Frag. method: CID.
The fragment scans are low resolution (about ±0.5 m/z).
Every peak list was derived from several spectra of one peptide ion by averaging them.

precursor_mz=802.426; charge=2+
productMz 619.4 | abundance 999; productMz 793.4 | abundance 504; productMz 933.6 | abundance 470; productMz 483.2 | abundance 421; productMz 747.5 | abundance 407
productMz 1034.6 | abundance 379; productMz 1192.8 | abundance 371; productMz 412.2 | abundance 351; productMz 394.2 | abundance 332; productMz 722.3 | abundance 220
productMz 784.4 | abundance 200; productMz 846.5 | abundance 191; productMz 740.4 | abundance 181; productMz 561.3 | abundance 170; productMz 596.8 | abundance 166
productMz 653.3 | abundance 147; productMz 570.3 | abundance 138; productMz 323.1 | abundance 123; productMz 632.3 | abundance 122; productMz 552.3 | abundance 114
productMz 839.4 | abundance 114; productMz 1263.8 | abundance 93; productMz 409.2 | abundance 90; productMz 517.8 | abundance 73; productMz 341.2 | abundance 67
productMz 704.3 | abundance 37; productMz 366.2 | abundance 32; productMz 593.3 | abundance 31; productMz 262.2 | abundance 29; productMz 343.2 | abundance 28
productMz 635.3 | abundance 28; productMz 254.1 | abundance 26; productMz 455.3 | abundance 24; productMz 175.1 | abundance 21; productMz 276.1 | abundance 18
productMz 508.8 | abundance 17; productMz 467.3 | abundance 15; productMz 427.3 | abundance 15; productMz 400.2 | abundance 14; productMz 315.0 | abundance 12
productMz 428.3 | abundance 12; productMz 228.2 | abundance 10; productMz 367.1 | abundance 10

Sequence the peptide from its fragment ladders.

The precursor at m/z 802.426 with charge 2+ has a neutral mass of 1602.837 Da.

y series from the C-terminal end, starting value H2O + H+ (19.018):
y1 175.1: +156.1 = R
y2 262.2: +87.1 = S
y3 409.2: +147.0 = F
y5 619.4: +210.2 = a gap consistent with L/I + P
y6 747.5: +128.1 = K/Q
y7 846.5: +99.0 = V
y8 933.6: +87.1 = S
y9 1034.6: +101.0 = T
y11 1192.8: +158.2 = a gap consistent with A + S, or G + T
y12 1263.8: +71.0 = A
The gap from the last y ion to the whole peptide (MH+) is 340.0, which corresponds to a gap, not read here

b ions read from the N-terminal end; the starting point is a proton (1.007):
b? 254.1: +253.1 = a gap consistent with P + R
b? 341.2: +87.1 = S
b? 412.2: +71.0 = A
b? 483.2: +71.0 = A
b? 570.3: +87.1 = S

Combined: <gap 253.1>SAASTSV(K/Q)<gap 210.2>FSR. These steps give only the mass of each gap.

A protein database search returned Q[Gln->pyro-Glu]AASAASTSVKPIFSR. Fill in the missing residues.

- Q[Gln->pyro-Glu]AA: calculated 253.106, observed 253.1
- PI: calculated 210.137, observed 210.2
The whole peptide comes to 1602.837 Da, against 1602.837 measured.

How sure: near certain
Annotation:
ion	m/z
y1	175.1
b3	254.1
y2	262.2
b4-H2O	323.1
b4	341.2
b5-H2O	394.2
y3	409.2
b5	412.2
a6	455.3
b6	483.2
y9++	517.8
b7-H2O	552.3
y10++	561.3
b7	570.3
y11++	596.8
y5	619.4
y12++	632.3
b8-H2O	653.3
b9-H2O	740.4
y6	747.5
parent-H2O++	793.4
b10-H2O	839.4
y7	846.5
y8	933.6
y9	1034.6
y11	1192.8
y12	1263.8